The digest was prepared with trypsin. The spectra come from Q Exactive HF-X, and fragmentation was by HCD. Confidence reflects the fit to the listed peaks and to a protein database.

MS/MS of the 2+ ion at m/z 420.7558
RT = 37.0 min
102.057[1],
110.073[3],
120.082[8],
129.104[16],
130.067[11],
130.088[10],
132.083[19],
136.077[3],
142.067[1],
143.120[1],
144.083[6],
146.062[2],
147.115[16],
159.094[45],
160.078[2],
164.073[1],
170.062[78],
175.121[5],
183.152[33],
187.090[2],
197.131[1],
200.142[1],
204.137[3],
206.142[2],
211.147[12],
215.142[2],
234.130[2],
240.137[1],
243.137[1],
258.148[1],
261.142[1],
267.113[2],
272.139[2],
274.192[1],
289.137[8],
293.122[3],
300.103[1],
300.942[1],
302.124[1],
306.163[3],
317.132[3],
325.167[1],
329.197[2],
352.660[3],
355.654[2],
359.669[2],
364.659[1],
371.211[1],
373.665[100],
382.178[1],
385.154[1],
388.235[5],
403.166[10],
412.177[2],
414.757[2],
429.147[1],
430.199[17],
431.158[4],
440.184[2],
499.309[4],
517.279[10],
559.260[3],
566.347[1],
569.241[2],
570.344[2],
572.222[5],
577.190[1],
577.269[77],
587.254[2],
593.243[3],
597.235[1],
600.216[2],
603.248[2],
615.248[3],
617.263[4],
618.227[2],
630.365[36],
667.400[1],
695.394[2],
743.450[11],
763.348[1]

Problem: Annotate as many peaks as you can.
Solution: {"y1": 175.121, "y3": 388.235, "y4": 517.279, "y5": 630.365, "y6": 743.450, "b2": 211.147, "y2-NH3": 272.139, "y3-NH3": 371.211, "a2": 183.152, "E immonium": 102.057}

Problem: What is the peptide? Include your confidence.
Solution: PIIEVNR, 98%

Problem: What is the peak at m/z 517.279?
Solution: That peak, m/z 517.279, is y4: the last 4 residues (EVNR), charge 1+.

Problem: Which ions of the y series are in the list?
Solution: y1, y3, y4, y5 and y6.

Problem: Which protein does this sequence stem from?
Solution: Signal recognition particle protein (ffh, A0A9Q3SYS5, Leuconostoc gasicomitatum), residues 409 to 415.

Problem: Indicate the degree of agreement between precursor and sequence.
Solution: m/z (calc) = 420.7505; error = +12.5 ppm.